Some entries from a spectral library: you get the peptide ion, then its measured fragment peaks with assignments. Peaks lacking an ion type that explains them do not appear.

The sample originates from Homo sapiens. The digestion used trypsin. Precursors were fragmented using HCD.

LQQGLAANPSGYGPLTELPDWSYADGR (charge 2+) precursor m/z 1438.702
175.120	8	y1
232.141	41	y2
242.151	17	b2
257.125	10	int. QQ
299.172	14	int. QGL
313.187	7	int. GLAA
347.169	11	y3
353.182	12	b3-NH3
370.210	18	b3
410.204	15	b4-NH3
418.205	12	y4
427.231	13	b4
512.322	8	a5
523.289	5	b5-NH3
540.316	9	b5
581.270	11	y5
583.357	4	a6
611.353	12	b6
664.381	5	b7-H2O
668.301	22	y6
682.390	14	b7
779.407	17	b8-NH3
796.432	17	b8
854.381	52	y7
1040.984	8	y19^2+
1066.461	100	y9
1179.546	27	y10
1200.607	9	b12
1308.588	11	y11
1409.638	15	y12
1619.773	18	y14
1659.762	5	y15-NH3
1676.797	30	y15
1839.861	6	y16
1896.881	10	y17
2080.970	37	y19
2195.009	7	y20
2266.043	4	y21
Confidence: 0.99

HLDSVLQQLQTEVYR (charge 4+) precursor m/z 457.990
110.071	16	immonium H
136.076	36	immonium Y
175.119	43	y1
223.155	18	a2
231.097	9	int. TE
242.149	28	int. LQ
251.150	43	b2
257.123	13	int. QQ
321.155	14	y2-NH3
333.186	9	b6^2+
338.181	41	y2
370.208	18	int. LQQ
397.212	10	b7^2+
437.250	84	y3
461.243	14	b8^2+
524.281	16	a5
534.265	32	b5-H2O
548.284	12	y4-H2O
552.277	100	b5
566.292	45	y4
573.798	15	y9-H2O^2+
647.349	10	b6-H2O
665.360	22	b6
667.340	80	y5
777.389	25	y6-H2O
778.379	17	y6-NH3
793.417	11	b7
795.399	20	y6
890.470	11	y7-H2O
908.480	10	y7
921.477	11	b8
Confidence: 0.90

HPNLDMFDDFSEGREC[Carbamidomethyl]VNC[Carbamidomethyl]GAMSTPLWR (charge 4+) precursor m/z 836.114
104.053	44	immonium M
110.072	32	immonium H
120.081	78	immonium F
133.043	16	immonium C(cam)
175.119	18	y1
218.060	7	int. C[Carbamidomethyl]G
235.119	53	b2
263.102	6	int. FD
275.080	10	int. NC[Carbamidomethyl]
286.171	18	y4^2+
289.096	13	int. C[Carbamidomethyl]GA
327.690	12	y5-H2O^2+
331.151	7	b3-H2O
336.696	6	y5^2+
361.198	7	y2
554.312	7	y4-NH3
571.335	83	y4
577.272	11	b5
616.752	7	b10^2+
672.384	38	y5
708.313	20	b6
759.415	100	y6
775.312	11	b19^3+
831.857	7	parent-NH3^4+
855.384	9	b7
890.456	73	y7
947.429	7	y16^2+
961.493	18	y8
975.892	17	b16^2+
1016.424	7	b17-H2O^2+
1016.916	11	b17-NH3^2+
1018.515	30	y9
1025.431	23	b17^2+
1055.465	10	y18^2+
1073.440	10	b18-H2O^2+
1082.445	14	b18^2+
1085.436	27	b9
1178.550	8	y10
1181.971	6	b20-H2O^2+
1190.969	11	b20^2+
1217.490	10	b21-H2O^2+
1217.987	18	b21-NH3^2+
1226.500	20	b21^2+
1226.993	35	b21^2+ isotope
Confidence: 0.99

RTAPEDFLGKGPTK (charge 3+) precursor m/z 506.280
120.082	45	immonium F
127.088	2	int. GP-CO
129.103	11	y1-H2O
130.088	8	y1-NH3
147.114	9	y1
155.083	2	int. GP
186.125	4	int. GK
213.628	3	b4^2+
230.152	2	y2-H2O
233.167	5	int. FL-CO
235.109	3	int. DF-CO
248.163	2	y2
256.131	3	int. GPT
258.159	2	b2
261.162	2	int. FL
263.105	2	int. DF
278.150	3	b5^2+
294.182	4	y6^2+
301.201	2	a3
329.196	29	b3
335.664	4	b6^2+
342.132	7	int. PED
345.216	6	y3
350.724	7	y7^2+
384.228	4	y4-H2O
402.238	24	y4
409.199	2	b7^2+
424.259	10	y8^2+
481.772	3	y9^2+
500.276	4	parent-H2O^3+
527.298	3	a5
530.336	6	y5
555.294	16	b5
569.344	8	y6-H2O
577.804	3	b11-H2O^2+
586.810	2	b11^2+
587.356	69	y6
652.308	3	b6-H2O
653.293	4	b6-NH3
670.321	100	b6
676.861	2	b13-H2O^2+
682.429	3	y7-H2O
700.441	29	y7
789.395	2	a7
799.387	2	b7-H2O
817.390	44	b7
847.511	5	y8
902.477	3	a8
930.478	6	b8
962.534	5	y9
987.498	4	b9
Confidence: 0.99

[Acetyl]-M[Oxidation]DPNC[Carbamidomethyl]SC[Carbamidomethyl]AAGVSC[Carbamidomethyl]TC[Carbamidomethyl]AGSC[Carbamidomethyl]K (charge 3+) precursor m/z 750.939
129.102	41	y1-H2O
130.086	9	y1-NH3
147.113	8	y1
190.053	100	b1
241.080	9	b2-CH4SO
305.078	15	b2
307.142	16	y2
327.129	12	int. DPN
372.131	13	int. PNC[Carbamidomethyl]
394.173	18	y3
451.195	18	y4
459.163	12	int. PNC[Carbamidomethyl]S
522.232	20	y5
556.218	12	y10-H2O^2+
682.263	18	y6
783.310	23	y7
943.347	20	y8
1030.373	76	y9
1186.466	22	y11
1257.509	14	y12
Confidence: 0.99

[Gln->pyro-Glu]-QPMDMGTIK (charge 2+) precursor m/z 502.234
129.103	27	y1-H2O
130.086	26	y1-NH3
147.113	41	y1
181.097	68	a2
209.092	86	b2
219.080	13	int. MD-CO
247.075	38	int. MD
260.197	26	y2
290.116	5	int. MGT
340.133	75	b3
361.243	14	y3
400.257	23	y4-H2O
405.142	7	int. DMGT
418.267	85	y4
455.160	80	b4
549.307	62	y5
646.324	14	y6-H2O
664.334	100	y6
777.366	12	y7-H2O
795.376	69	y7
Confidence: 0.99